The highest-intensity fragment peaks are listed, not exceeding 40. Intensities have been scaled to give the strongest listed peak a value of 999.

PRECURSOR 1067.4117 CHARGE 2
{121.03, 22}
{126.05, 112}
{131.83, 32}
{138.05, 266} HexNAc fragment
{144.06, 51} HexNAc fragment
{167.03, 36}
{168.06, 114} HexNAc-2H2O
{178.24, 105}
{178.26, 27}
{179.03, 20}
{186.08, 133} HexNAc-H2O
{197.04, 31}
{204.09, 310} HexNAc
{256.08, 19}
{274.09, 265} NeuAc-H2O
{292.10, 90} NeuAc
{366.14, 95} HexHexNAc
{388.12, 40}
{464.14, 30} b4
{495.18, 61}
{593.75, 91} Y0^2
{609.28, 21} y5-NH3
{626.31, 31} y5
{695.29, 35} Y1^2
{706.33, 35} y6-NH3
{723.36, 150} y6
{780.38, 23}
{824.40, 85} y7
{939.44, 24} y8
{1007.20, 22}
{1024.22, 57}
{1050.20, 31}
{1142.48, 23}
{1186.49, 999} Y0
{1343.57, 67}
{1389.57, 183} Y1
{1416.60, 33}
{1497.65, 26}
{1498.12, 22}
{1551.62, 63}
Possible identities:
1) SC[+57.0215]DTPPPC[+57.0215]PR with O-linked sugar of composition HexNAc1Hex1NeuAc2 (+947.323 Da); the site is not settled (90%)

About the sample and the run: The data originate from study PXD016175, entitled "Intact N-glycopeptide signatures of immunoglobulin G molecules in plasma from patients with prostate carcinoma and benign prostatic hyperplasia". Recorded for this sample: organism: Homo sapiens; material: blood plasma, purified IgG; clinical group: benign prostatic hyperplasia; extract: HILIC N-glycopeptide enrichment. For digestion, trypsin was used. The peptide ions were fragmented by HCD; the mass spectrometer was Orbitrap Fusion Lumos.